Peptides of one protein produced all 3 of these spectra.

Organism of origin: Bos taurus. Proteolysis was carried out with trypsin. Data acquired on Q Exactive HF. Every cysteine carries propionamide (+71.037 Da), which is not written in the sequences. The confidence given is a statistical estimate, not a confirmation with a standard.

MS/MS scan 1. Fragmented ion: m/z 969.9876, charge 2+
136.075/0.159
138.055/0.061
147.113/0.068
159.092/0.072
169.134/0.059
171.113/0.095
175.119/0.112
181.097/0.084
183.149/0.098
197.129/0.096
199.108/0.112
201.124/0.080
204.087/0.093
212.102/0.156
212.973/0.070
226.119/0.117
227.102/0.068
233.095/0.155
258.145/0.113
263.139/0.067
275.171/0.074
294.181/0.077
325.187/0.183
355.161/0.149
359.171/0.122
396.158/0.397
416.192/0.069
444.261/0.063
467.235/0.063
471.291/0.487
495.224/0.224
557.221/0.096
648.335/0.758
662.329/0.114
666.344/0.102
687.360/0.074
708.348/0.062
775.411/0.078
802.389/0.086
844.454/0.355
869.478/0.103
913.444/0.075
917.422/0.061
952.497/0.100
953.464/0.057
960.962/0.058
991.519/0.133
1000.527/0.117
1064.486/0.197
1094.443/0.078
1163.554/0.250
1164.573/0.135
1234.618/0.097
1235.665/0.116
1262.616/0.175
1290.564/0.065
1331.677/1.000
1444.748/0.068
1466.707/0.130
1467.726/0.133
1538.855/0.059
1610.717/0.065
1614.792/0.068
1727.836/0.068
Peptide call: TMYVIPFSMGPVGSPLSR (confidence 90%)
Assignments:
- 1331.677: y13
- 396.158: b3
- 495.224: b4
- 136.075: imm. Y
- 233.095: b2
- 1467.726: b14
- 1000.527: y10
- 175.119: y1
- 869.478: y9
- 666.344: y13++
- 1234.618: y12
- 687.360: b6-H2O
- 1444.748: y14
- 467.235: a4

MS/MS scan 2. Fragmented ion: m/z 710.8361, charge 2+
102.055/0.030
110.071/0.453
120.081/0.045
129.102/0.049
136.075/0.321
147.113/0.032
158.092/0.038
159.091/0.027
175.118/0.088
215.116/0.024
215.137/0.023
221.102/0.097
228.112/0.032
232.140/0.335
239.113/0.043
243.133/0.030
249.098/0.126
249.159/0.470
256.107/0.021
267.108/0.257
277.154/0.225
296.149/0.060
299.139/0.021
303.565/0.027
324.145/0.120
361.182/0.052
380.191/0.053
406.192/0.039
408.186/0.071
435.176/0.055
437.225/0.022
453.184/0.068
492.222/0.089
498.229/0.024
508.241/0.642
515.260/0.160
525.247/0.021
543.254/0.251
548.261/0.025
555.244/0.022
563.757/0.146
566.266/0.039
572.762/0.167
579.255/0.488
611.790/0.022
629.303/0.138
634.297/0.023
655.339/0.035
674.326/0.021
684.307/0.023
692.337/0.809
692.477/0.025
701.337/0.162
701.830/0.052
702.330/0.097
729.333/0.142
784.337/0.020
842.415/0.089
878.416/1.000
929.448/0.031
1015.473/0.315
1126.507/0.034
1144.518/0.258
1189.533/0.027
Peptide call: YLEHWLSMEGR (confidence 99%)
Assignments:
- 878.416: y7
- 692.337: y6
- 508.241: y8++
- 579.255: y5
- 249.159: a2
- 110.071: imm. H
- 232.140: y2
- 136.075: imm. Y
- 1015.473: y8
- 1144.518: y9
- 267.108: int. EH
- 543.254: b4
- 277.154: b2
- 572.762: y9++
- 701.337: a5
- 515.260: a4
- 563.757: y9-H2O++
- 729.333: b5
- 629.303: y10++
- 249.098: int. EH-H2O
- 324.145: int. HW
- 492.222: y4
- 842.415: b6
- 175.118: y1
- 453.184: int. EHW
- 296.149: int. HW-CO
- 435.176: int. EHW-H2O
- 380.191: int. LEH
- 361.182: y3
- 701.830: precursor-H2O++
- 239.113: int. EH-CO
- 406.192: b3
- 566.266: int. LEHW
- 158.092: y1-NH3
- 1126.507: y9-H2O
- 929.448: b7
- 102.055: imm. E
- 243.133: int. LE
- 159.091: imm. W
- 1189.533: b9
- 215.116: y2-NH3
- 215.137: int. LE-CO
- 437.225: int. HWL
- 674.326: y6-H2O
- 525.247: b4-H2O

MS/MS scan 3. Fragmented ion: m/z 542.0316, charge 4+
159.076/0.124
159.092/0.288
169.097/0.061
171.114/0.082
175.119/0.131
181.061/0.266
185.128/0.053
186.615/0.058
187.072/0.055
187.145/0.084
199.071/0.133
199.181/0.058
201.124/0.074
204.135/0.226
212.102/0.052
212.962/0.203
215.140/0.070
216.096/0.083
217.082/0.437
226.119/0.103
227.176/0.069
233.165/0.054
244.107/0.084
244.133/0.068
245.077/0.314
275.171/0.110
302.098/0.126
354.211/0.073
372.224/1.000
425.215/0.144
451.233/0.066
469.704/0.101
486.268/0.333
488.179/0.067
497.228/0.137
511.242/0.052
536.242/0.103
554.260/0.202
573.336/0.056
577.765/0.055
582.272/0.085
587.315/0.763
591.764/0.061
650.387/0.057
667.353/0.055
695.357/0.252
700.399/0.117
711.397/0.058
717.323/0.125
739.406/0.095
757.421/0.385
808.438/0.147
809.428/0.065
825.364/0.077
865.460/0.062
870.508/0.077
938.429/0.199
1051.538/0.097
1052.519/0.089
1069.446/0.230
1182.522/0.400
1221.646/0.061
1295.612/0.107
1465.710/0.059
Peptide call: DEGWLAEHMLILGITNPAGK (confidence 99%)
Assignments:
- 372.224: y4
- 587.315: y6
- 217.082: a2
- 1182.522: b10
- 757.421: y8
- 486.268: y5
- 245.077: b2
- 159.092: imm. W
- 1069.446: b9
- 204.135: y2
- 302.098: b3
- 159.076: int. EG-CO
- 700.399: y7
- 275.171: y3
- 1295.612: b11
- 226.119: int. PAG
- 469.704: b8++
- 739.406: y8-H2O
- 244.107: int. GW
- 187.145: int. IT-CO
- 171.114: int. LG
- 870.508: y9
- 354.211: y4-H2O
- 215.140: int. IT
- 227.176: int. LI
- 488.179: b4
- 451.233: int. LAEH
- 591.764: b10++
- 169.097: int. PA
- 1465.710: b13
- 199.181: int. LI-CO
- 186.615: y4++
- 187.072: int. EG
- 185.128: int. LA
- 212.102: int. NP

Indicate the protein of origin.
Phosphoenolpyruvate carboxykinase [GTP], mitochondrial (PCK2, F1MDS3).

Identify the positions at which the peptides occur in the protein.
TMYVIPFSMGPVGSPLSR (156-173), DEGWLAEHMLILGITNPAGK (275-294), YLEHWLSMEGR (511-521).

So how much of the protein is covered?
Residue count: 49 covered of 640 total (8%).